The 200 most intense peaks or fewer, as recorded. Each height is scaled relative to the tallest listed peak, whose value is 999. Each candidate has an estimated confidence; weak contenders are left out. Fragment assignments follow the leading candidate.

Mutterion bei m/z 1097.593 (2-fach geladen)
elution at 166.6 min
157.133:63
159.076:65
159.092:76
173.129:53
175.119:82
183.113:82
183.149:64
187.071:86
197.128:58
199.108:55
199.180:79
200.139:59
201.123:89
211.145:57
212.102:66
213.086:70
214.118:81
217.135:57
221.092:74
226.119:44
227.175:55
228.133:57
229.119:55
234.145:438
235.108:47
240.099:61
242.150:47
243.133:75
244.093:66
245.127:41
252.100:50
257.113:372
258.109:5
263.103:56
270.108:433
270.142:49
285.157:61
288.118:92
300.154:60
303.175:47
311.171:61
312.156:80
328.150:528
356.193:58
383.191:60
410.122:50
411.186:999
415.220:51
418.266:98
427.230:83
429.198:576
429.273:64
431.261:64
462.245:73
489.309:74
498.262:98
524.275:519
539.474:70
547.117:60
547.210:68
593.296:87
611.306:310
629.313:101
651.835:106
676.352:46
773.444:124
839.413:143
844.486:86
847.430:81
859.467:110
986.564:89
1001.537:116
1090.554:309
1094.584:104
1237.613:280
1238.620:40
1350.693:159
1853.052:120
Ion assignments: 234.145 y2, 418.266 y4, 489.309 y5, 773.444 y9, 844.486 y10, 257.113 b2, 328.150 b3, 429.198 b4, 629.313 b6, 847.430 b8, 1090.554 b10, 1237.613 b11, 1350.693 b12, 411.186 b4-H2O, 524.275 b5-H2O, 611.306 b6-H2O, 229.119 a2, 300.154 a3, 159.076 internal-DA-CO, 173.129 internal-LS-CO, 183.113 internal-LS-H2O, 187.071 internal-DA, 200.139 internal-AK, 201.123 internal-LS, 214.118 internal-GGV, 228.133 internal-GVA, 235.108 internal-SF, 242.150 internal-LAG, 263.103 internal-DF, 270.108 internal-DAT-H2O, 285.157 internal-AGGV, 288.118 internal-DAT, 1238.620 b11 M+1
Best hit: [+42.0106]-VDATLSFAKDFLAGGVAAAISK
Match probability: 99%
PTMs: acetylation on the N-terminus
Formula: C100H160N24O31
Intensity explained: 67%
Bond coverage: 12 of 21
Measured neutral mass: 2193.171 Da
Order not fixed by the main ion series: V1-D2, L5-S6, F7-A8, K9-D10, G14-A17, A19-I20, S21-K22

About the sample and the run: Conditions of this sample: organism: Carassius carassius. Enzyme used for proteolysis: trypsin. What were the spectra measured on? Q Exactive.